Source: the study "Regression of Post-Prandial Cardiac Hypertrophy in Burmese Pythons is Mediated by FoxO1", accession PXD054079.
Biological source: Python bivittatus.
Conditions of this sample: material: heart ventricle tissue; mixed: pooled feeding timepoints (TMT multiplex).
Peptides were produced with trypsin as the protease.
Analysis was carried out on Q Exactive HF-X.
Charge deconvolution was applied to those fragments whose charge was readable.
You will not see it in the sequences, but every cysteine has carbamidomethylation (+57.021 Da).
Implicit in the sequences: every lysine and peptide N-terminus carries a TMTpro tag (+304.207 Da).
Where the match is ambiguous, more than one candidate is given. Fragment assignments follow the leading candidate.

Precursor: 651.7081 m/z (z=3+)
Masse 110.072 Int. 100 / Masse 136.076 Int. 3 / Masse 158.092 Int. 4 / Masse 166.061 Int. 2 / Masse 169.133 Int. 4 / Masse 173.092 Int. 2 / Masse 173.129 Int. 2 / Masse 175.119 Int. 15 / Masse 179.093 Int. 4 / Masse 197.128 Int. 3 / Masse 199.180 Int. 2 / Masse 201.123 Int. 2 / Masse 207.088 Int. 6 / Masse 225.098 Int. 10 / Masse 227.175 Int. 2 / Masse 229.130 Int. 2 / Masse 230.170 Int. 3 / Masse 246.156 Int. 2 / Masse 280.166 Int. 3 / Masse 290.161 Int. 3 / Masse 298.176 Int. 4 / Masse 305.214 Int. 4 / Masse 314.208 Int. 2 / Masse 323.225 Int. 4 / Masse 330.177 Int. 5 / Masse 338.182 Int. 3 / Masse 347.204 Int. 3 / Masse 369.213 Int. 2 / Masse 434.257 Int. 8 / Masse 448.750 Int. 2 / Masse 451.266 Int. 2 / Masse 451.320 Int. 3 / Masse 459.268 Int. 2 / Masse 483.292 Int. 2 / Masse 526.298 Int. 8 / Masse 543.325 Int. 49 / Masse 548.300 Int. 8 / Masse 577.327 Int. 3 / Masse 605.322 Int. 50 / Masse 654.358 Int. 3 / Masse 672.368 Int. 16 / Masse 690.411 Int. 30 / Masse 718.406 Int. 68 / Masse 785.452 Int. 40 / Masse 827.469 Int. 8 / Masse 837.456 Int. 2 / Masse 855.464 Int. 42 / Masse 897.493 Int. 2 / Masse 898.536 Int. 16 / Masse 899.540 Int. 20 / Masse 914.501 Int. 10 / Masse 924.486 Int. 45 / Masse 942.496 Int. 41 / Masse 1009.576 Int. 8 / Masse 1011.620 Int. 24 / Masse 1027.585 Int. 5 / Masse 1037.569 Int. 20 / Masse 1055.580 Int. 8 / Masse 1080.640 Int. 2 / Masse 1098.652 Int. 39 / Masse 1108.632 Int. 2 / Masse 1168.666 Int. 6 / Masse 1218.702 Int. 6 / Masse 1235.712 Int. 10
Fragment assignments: 110.072 is Imm-H, 158.092 is y1-NH3, 169.133 is internal PV-CO, 173.092 is internal TA, 173.129 is internal SL-CO, 175.119 is y1, 197.128 is internal PV, 199.180 is internal LI-CO, 201.123 is internal SL, 207.088 is internal HS-H2O, 225.098 is internal HS, 227.175 is internal LI, 229.130 is y2-NH3, 246.156 is y2, 280.166 is internal PVT-H2O, 298.176 is internal PVT, 305.214 is whole tag, 314.208 is internal SLI, 330.177 is y3-NH3, 338.182 is internal IHS, 347.204 is y3, 369.213 is internal PVTA, 434.257 is b1, 451.266 is internal IHSL, 526.298 is y5-NH3, 543.325 is y5, 548.300 is b2, 577.327 is a3, 605.322 is b3, 654.358 is y6-H2O, 672.368 is y6, 690.411 is a4, 718.406 is b4, 785.452 is y7, 827.469 is a5, 837.456 is b5-H2O, 855.464 is b5, 898.536 is y8, 914.501 is a6, 924.486 is b6-H2O, 942.496 is b6, 1011.620 is y9, 1027.585 is a7, 1037.569 is b7-H2O, 1055.580 is b7, 1080.640 is y10-H2O, 1098.652 is y10, 1168.666 is b8, 1235.712 is y11
Top hit: ENGIHSLIIEPVTAR (high, 99%)
Chemical formula: C80[13C]7H146N22[15N]2O26; Calculated mass: 1952.1016 Da; Precursor mass error: +0.5 ppm; Share of listed intensity explained: 92%; Backbone bonds with an ion: 13 of 14; Taxon: Python bivittatus